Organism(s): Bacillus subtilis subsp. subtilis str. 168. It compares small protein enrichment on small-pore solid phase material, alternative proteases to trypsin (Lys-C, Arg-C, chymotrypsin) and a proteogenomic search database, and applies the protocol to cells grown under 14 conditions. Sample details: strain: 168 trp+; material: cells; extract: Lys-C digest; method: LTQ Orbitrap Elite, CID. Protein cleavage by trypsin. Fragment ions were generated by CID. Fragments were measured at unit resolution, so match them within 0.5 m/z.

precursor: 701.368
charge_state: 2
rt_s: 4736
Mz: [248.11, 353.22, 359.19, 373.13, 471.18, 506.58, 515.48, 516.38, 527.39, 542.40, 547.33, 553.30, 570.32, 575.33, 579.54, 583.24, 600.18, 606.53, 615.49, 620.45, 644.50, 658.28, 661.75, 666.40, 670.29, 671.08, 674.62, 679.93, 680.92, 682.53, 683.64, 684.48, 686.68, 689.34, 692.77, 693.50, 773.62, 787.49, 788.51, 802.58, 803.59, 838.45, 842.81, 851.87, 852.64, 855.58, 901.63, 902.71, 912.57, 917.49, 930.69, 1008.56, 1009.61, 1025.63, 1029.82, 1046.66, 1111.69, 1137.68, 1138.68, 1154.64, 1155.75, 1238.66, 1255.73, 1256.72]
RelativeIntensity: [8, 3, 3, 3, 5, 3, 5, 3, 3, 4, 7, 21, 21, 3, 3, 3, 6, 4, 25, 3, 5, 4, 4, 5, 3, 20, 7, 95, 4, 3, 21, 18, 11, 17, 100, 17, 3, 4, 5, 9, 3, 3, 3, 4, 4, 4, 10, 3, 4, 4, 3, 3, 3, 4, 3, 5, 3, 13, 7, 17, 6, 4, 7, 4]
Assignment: [+43.0058]-EAEQVVRGLETK, probability 90%
Mods: carbamylation on the N-terminus
Molecular formula: C58H100N18O22
Theoretical neutral mass: 1400.7260 Da
Matched intensity: 43%
Backbone bonds with an ion: 9 of 11
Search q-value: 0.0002
Organism: Bacillus subtilis
Measured neutral mass: 1400.721 Da
Order not shown by the fragments: A2-E3, V6-R7
Annotation:
692.77 prec-18^2
615.49 y11^2
1154.64 b10
1137.68 b10-17
901.63 y8
802.58 y7
248.11 y2
547.33 y5
1138.68 b10-17 M+1
1255.73 b11
600.18 b5
1155.75 b10 M+1
515.48 y9^2
855.58 b7
1025.63 b9
1256.72 b11 M+1
1238.66 b11-17
912.57 b8
838.45 b7-17
583.24 b5-17
1008.56 b9-17
359.19 y3-18
373.13 b3
803.59 y7 M+1
902.71 y8 M+1